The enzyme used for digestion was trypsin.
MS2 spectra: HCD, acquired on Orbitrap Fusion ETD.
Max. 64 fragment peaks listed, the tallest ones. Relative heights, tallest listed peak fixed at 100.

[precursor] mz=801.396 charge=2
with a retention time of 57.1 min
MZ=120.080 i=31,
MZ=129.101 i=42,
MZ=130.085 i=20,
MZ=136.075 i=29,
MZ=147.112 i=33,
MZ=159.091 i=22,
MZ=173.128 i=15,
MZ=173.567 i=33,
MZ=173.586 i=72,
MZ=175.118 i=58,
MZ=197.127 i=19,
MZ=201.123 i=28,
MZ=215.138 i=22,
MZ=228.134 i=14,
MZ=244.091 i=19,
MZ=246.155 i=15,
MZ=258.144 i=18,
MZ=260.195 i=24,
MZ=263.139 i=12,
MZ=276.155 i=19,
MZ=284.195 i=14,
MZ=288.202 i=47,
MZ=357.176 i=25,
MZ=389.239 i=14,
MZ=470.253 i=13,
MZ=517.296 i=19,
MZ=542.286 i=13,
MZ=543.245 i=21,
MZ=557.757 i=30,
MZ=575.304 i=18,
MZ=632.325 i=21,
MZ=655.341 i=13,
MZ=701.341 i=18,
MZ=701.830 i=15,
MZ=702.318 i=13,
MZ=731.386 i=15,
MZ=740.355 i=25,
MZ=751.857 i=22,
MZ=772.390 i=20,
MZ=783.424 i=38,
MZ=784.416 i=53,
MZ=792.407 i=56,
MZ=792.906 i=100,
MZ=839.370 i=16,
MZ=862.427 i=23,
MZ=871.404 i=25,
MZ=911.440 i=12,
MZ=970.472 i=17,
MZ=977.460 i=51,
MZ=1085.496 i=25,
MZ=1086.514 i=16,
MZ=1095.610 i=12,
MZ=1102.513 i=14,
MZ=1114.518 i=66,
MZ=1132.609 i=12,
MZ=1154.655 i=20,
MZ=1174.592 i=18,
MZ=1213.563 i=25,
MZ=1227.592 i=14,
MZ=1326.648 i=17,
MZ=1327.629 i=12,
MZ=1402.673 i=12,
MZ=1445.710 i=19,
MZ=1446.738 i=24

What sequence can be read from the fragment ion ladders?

Precursor (2+) at m/z 801.396: neutral mass 1600.777 Da.

Series: y; read from: C-terminus; start: water plus a proton (19.018):
y1 147.112: +128.094 = K
y2 276.155: +129.043 = E
y3 389.239: +113.084 = L/I
y4 517.296: +128.057 = Q
y5 632.325: +115.029 = D
y6 731.386: +99.061 = V
y7 862.427: +131.041 = M
y8 977.460: +115.033 = D
y9 1114.518: +137.058 = H
y10 1227.592: +113.074 = L/I
Final y -> MH+: 374.19 = residues not identified by this step

b ions, from the N-terminus, starting at a proton (1.007):
b2 201.123: +200.116 = a mass that would fit L/I + S, or T + V
b 740.355: +539.232 = residues not identified by this step
b 871.404: +131.049 = M
b 970.472: +99.068 = V
b 1085.496: +115.024 = D
b 1213.563: +128.067 = Q
b 1326.648: +113.085 = L/I
What is left from the last b ion to MH+ less water: 257.13 = a mass that would fit A + W, or E + K

Across the two ladders, b 201.123 to the complement of y 1227.592: 174.08 = maybe S + S

These steps get as far as [200.116 Da][174.08 Da]LHDMVDQLEK, leaving the gaps open. Leu and Ile weigh the same, so both are written L.

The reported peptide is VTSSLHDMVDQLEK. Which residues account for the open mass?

VT accounts for the 200.116 gap (calc. 200.116).
SS accounts for the 174.08 gap (calc. 174.064).
The peptide's calculated mass is 1600.777 Da.

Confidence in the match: 99%
What each peak is: y1 (147.112) | y2 (276.155) | y3 (389.239) | y4 (517.296) | y5 (632.325) | y6 (731.386) | y7 (862.427) | y8 (977.460) | y9 (1114.518) | y9²⁺ (557.757) | y10 (1227.592) | y12²⁺ (701.341) | y13²⁺ (751.857) | b2 (201.123) | b7 (740.355) | b8 (871.404) | b9 (970.472) | b10 (1085.496) | b10²⁺ (543.245) | b11 (1213.563) | b12 (1326.648) | y1-H2O (129.101) | y1-NH3 (130.085) | y2-H2O (258.144) | b4-H2O (357.176) | b5-H2O (470.253) | a2 (173.128)